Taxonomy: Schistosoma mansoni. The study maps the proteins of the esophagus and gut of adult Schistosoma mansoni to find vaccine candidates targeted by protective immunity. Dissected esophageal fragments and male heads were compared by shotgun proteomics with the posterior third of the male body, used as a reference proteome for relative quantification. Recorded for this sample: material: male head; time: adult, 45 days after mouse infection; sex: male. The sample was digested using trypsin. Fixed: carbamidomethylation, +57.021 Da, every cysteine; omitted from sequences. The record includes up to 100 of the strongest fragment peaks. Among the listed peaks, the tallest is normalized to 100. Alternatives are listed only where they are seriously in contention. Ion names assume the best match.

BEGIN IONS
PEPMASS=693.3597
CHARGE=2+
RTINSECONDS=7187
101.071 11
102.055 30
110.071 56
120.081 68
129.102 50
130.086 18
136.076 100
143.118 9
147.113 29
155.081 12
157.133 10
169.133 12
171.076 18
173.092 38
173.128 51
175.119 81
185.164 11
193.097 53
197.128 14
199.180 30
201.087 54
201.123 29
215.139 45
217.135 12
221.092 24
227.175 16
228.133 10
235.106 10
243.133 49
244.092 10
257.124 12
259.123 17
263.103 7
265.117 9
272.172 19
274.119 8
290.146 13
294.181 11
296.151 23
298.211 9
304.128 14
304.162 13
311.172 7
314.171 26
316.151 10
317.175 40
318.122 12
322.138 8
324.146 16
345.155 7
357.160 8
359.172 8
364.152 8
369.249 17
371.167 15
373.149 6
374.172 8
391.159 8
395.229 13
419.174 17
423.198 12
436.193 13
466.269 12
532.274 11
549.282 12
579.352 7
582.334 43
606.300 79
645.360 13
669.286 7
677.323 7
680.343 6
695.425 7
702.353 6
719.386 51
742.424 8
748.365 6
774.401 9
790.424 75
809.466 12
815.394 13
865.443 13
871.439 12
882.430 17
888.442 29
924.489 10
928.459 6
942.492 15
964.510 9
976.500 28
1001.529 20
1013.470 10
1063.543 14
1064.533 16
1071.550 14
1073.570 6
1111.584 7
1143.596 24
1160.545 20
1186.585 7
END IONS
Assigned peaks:
mz,ion
175.12,y1
243.13,b2
215.14,a2
102.06,E immonium
888.44,y7
314.17,b3
1143.60,y10
1001.53,y8
645.36,y5
290.15,y2
532.27,y4
774.40,y6
Top candidate: LEAALNELIEDR
Estimated confidence: 90%
Alternatives: none close
PTMs: none
Elemental formula: C59H100N16O22
Error: -10.8 ppm
Intensity explained: 17%
Protein match: TMF_TATA_bd domain-containing protein (A0A3Q0KU06)
Neutral mass: 1384.705 Da
Order not shown by the fragments: L1-E2, I9-E10
Likely co-fragmented peptide: GYTSWAIGLTCR, charge 2, m/z 692.84; its peaks: b2 221.09, b3 322.14, y4 549.28, y5 606.30, y6 719.39, y7 790.42, y8 976.50